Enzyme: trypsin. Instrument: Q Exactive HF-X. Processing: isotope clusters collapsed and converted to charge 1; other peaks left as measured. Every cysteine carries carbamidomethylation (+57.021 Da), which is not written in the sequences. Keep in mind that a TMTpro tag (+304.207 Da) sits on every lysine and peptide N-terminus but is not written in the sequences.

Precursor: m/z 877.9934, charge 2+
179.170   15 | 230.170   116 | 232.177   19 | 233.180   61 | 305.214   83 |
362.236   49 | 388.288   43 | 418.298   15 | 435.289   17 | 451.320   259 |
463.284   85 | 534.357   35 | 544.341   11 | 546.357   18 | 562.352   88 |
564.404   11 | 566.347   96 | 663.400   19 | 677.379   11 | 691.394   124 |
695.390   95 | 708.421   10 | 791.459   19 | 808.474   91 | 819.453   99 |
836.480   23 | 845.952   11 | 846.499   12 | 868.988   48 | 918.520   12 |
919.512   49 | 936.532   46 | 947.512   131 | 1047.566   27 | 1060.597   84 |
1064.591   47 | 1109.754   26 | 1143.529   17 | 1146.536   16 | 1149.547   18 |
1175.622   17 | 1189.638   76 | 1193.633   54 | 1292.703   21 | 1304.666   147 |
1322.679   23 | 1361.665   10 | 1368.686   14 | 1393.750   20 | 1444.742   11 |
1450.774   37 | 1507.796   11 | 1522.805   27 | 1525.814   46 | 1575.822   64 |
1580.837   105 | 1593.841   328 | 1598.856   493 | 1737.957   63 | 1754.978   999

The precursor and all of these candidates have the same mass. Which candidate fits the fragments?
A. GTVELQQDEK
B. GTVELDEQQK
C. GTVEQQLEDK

Choice C, GTVEQQLEDK. Matching b and y ions: 13 for A, 12 for B and 18 for C.

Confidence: secure
Peak labels: intact tag (305.21), b1 (362.24), a2 (435.29), y1 (451.32), b2 (463.28), a3 (534.36), b3-H2O (544.34), b3 (562.35), y2 (566.35), a4 (663.40), y3-H2O (677.38), b4 (691.39), y3 (695.39), a5 (791.46), y4 (808.47), b5 (819.45), precursor-H2O(2+) (868.99), y5-H2O (918.52), y5-NH3 (919.51), y5 (936.53), b6 (947.51), y6-NH3 (1047.57), b7 (1060.60), y6 (1064.59), y7-H2O (1175.62), b8 (1189.64), y7 (1193.63), y8 (1292.70), b9 (1304.67), y9 (1393.75), precursor (1754.98)